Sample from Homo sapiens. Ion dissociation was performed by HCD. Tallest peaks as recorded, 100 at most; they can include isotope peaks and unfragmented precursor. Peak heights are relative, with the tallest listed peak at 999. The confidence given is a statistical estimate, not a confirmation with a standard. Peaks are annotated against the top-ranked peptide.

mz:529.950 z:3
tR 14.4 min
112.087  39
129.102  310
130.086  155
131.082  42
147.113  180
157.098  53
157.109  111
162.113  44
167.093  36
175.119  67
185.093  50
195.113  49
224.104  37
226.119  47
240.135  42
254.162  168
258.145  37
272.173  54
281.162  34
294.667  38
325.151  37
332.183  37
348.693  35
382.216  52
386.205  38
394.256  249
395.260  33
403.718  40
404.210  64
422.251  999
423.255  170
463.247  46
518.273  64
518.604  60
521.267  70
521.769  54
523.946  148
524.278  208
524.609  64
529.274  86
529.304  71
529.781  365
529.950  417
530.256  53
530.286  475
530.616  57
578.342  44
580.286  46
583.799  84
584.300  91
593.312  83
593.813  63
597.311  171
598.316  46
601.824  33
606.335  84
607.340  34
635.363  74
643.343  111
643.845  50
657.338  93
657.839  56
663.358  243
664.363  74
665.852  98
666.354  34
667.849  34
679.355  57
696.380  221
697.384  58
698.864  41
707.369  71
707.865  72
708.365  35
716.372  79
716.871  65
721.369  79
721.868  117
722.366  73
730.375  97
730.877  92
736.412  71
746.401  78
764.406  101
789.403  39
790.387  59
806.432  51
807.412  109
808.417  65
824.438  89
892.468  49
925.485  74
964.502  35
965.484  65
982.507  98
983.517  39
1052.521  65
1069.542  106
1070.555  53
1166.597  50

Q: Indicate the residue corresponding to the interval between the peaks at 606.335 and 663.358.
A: Here the gap is 57.023, a match for glycine (G) with its residue mass of 57.021.

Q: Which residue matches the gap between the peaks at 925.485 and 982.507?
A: Gap: 57.022 | Match: glycine (G) | Residue mass: 57.021

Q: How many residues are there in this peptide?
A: Peptide length = 15 residues.

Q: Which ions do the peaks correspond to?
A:
- y(5), 597.311
- y(6), 696.380
- y(6) 2+, 348.693
- y(7), 824.438
- y(8), 925.485
- y(8) 2+, 463.247
- y(9), 982.507
- y(10), 1069.542
- y(11), 1166.597
- y(11) 2+, 583.799
- y(13) 2+, 667.849
- y(14) 2+, 716.372
- b(2), 254.162
- b(4), 422.251
- b(6), 606.335
- b(7), 663.358
- b(7) 2+, 332.183
- b(8), 764.406
- b(9), 892.468
- y(5)-NH3, 580.286
- y(6)-NH3, 679.355
- y(7)-NH3, 807.412
- y(7)-NH3 2+, 404.210
- y(9)-H2O, 964.502
- y(9)-NH3, 965.484
- y(10)-NH3, 1052.521
- y(14)-H2O 2+, 707.369
- y(14)-NH3 2+, 707.865
- b(6)-H2O 2+, 294.667
- b(8)-H2O, 746.401
- a(4), 394.256
- a(6), 578.342
- a(7), 635.363
- a(8), 736.412
- precursor-H2O 3+, 523.946
- precursor-NH3 3+, 524.278
- precursor 3+, 529.950
- int. PS-CO, 157.098
- int. PS, 185.093
- int. PP, 195.113
- int. GTQV, 386.205
- imm(R-NH3), 112.087
- a(4) M+1, 395.260
- b(4) M+1, 423.255
- precursor-NH3 3+ M+1, 524.609
- precursor 3+ M+1, 530.286
- precursor 3+ M+2, 530.616
- y(11) 2+ M+1, 584.300
- y(5) M+1, 598.316
- b(6) M+1, 607.340
- b(7) M+1, 664.363
- y(6) M+1, 697.384
- y(14)-NH3 2+ M+1, 708.365
- y(14) 2+ M+1, 716.871
- y(7)-NH3 M+1, 808.417
- y(9) M+1, 983.517
- y(10) M+1, 1070.555

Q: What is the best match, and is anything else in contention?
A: RPPAPSGTQVHQQKG (confidence 99%)

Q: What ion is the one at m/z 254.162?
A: At m/z 254.162 the ion is b(2), which denotes the first 2 residues (RP), charge 1+.

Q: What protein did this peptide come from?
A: T-cell surface antigen CD2 (CD2, P06729), residues 311 to 325.